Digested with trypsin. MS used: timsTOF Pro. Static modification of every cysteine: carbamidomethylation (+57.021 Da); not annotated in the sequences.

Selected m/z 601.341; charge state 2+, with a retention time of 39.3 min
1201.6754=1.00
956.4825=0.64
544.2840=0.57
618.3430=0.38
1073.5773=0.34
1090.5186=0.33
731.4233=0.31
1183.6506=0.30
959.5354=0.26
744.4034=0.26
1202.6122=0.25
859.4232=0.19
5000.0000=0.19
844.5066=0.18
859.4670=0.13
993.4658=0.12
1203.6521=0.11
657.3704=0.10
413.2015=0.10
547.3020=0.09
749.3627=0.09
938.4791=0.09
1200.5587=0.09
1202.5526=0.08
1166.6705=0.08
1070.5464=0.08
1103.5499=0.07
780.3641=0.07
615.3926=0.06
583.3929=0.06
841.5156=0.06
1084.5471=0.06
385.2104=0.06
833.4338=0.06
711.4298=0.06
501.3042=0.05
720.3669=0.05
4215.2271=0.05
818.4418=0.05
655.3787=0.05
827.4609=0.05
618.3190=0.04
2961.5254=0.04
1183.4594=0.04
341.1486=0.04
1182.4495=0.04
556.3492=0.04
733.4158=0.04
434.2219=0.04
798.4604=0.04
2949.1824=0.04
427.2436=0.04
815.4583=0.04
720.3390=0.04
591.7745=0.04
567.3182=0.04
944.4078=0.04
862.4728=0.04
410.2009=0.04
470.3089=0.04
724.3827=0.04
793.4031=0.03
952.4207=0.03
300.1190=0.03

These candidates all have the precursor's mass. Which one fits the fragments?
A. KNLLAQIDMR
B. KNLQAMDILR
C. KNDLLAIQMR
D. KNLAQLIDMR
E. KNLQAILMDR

Final answer: C, KNDLLAIQMR.

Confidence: 90%
Competing matches: KNDLIAIQMR (confidence 10%)
Annotated peaks for the first candidate: {"434.2219": "y3", "547.3020": "y4", "618.3430": "y5", "731.4233": "y6", "844.5066": "y7", "959.5354": "y8", "1073.5773": "y9", "655.3787": "b6", "341.1486": "b3-NH3", "567.3182": "b5-NH3", "1201.6754": "precursor"}